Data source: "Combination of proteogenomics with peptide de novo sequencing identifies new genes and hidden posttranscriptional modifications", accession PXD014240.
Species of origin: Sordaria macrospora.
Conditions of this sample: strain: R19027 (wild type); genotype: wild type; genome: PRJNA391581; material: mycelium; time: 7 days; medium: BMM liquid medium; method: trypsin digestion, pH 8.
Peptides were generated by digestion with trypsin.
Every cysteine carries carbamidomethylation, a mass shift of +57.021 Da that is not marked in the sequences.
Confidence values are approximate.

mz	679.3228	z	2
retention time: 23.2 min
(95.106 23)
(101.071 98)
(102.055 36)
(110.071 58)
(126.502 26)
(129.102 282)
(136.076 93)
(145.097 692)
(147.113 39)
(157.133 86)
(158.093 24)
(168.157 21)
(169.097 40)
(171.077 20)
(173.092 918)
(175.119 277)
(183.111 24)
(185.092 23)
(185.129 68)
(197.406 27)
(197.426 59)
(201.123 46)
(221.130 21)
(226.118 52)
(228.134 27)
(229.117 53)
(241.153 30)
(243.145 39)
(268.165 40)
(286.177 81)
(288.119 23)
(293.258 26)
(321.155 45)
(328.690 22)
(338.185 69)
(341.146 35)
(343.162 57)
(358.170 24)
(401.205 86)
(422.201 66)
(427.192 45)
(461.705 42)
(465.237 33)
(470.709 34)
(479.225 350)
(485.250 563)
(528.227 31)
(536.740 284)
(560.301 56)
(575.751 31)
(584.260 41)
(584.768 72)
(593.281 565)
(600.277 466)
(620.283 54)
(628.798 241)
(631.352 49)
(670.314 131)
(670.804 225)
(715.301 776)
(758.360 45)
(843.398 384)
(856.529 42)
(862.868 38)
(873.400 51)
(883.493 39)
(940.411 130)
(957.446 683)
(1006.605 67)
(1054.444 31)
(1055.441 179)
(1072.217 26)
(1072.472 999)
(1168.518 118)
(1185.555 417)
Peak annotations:
- y1 +R, 175.119
- y2 +Y, 338.185
- y3 +F, 485.250
- y4 +D, 600.277
- y5 +D, 715.301
- y6 +K, 843.398
- y6 2+, 422.201
- y7 +N, 957.446
- y7 2+, 479.225
- y8 +D, 1072.472
- y8 2+, 536.740
- y9 +L, 1185.555
- y9 2+, 593.281
- y10 2+ +A, 628.798
- b2 +TA, 173.092
- b3 +L, 286.177
- b4 +D, 401.205
- b7 +NKD, 758.360
- b8 +D, 873.400
- y1-NH3, 158.093
- y2-NH3, 321.155
- y7-NH3, 940.411
- y7-NH3 2+, 470.709
- y8-H2O, 1054.444
- y8-NH3, 1055.441
- y8-NH3 2+, 528.227
- y9-NH3, 1168.518
- y9-NH3 2+, 584.768
- y10-NH3 2+, 620.283
- b3-H2O, 268.165
- a2, 145.097
- parent-H2O 2+, 670.314
- parent-NH3 2+, 670.804
- internal-AL-CO, 157.133
- internal-AL, 185.129
- internal-LD-CO, 201.123
- internal-LD, 229.117
- internal-NK, 243.145
- internal-LDN, 343.162
- internal-DNK, 358.170
- imm. Y, 136.076
Possible peptides:
  TALDNKDDFYR [very high, 99%]
Chemical formula: C59H88N16O21 | Mass error: +0.0 ppm | Share of listed intensity explained: 86% | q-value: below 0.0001 | Source protein: Uncharacterized protein (SMACR_03665, A0A8S8ZZV3) | Residues: 743-753 | Species: Sordaria macrospora | Residues the ladder does not order: none